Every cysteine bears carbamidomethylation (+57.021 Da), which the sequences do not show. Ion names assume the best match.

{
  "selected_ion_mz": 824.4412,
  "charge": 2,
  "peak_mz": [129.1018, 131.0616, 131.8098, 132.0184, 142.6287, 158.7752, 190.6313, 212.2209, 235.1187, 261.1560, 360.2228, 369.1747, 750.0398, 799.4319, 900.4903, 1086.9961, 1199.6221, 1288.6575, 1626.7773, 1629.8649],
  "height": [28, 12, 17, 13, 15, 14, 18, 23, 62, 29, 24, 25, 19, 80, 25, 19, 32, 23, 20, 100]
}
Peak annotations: 261.1560 is y2 +NK; 360.2228 is y3 +V; 799.4319 is y8; 900.4903 is y9 +T; 1199.6221 is y12 +GEL; 235.1187 is b2 +HP; 1288.6575 is b13; 129.1018 is y1-H2O; 369.1747 is int(PVGD)
Putative peptide: HPLTGELTPVGDAVNK
Confidence in the match: 90%
Formula: C72H118N20O24
Theoretical neutral mass: 1646.8628 Da
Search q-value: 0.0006
Source protein: Uncharacterized protein LOC113494126 isoform X1 (LOC113494126, A0A7E5VIJ3)
Residues: 2948-2963
Organism: Trichoplusia ni

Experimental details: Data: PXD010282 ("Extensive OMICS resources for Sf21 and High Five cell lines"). Organisms in this study: Spodoptera frugiperda and Trichoplusia ni. Sample conditions: strain: High Five; material: cells; extract: tryptic peptides, high pH reversed-phase prefractionated; method: MaxQuant Andromeda peak list, HCD FTMS. Protein cleavage by trypsin. Peaks come from MaxQuant's processed lists, in which most multiply charged fragments are given as 1+.